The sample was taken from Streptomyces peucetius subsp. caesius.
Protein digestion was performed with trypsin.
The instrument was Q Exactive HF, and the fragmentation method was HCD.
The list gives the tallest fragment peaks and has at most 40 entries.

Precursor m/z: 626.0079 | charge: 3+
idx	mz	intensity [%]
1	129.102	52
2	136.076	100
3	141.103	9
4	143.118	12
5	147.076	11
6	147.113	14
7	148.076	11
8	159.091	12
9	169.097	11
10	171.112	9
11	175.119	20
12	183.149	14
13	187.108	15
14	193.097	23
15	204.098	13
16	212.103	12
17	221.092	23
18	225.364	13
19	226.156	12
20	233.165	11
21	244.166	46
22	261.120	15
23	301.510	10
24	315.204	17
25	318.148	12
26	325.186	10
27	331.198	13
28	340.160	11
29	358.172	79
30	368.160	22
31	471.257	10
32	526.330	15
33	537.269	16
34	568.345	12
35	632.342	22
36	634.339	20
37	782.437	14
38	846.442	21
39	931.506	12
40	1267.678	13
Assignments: 147.113 is y(1), 244.166 is y(2), 315.204 is y(3), 632.342 is y(6), 846.442 is y(8), 1267.678 is y(13), 634.339 is y(13)++, 221.092 is b(2), 368.160 is b(3), 931.506 is b(9), 129.102 is y(1)-H2O, 226.156 is y(2)-H2O, 568.345 is y(6)-CH4SO, 782.437 is y(8)-CH4SO, 193.097 is a(2), 141.103 is internal PA-CO, 143.118 is internal VA-CO, 169.097 is internal PA, 171.112 is internal VA, 318.148 is internal VAM(ox), 325.186 is internal PAGV, 537.269 is internal PPAGVD, 136.076 is Imm-Y
Assignment: YGFIKPPAGVDVAM(ox)VAPK
Match confidence: 99%
Also possible: n/a
Chemical formula: C88H138N20O23S; Monoisotopic mass: 1874.9964 Da; Mass error: +2.9 ppm; Cleavages seen: 9 of 17; Source protein: Ketol-acid reductoisomerase (NADP(+)) (ilvC, A0ABY6IF96); Protein positions: 131-148; Protein's organism: Streptomyces peucetius; Measured neutral mass: 1875.002 Da; Stretches of unproven order: Y1-G2, I4-K5, P6-G9, D11-V12, A13-V15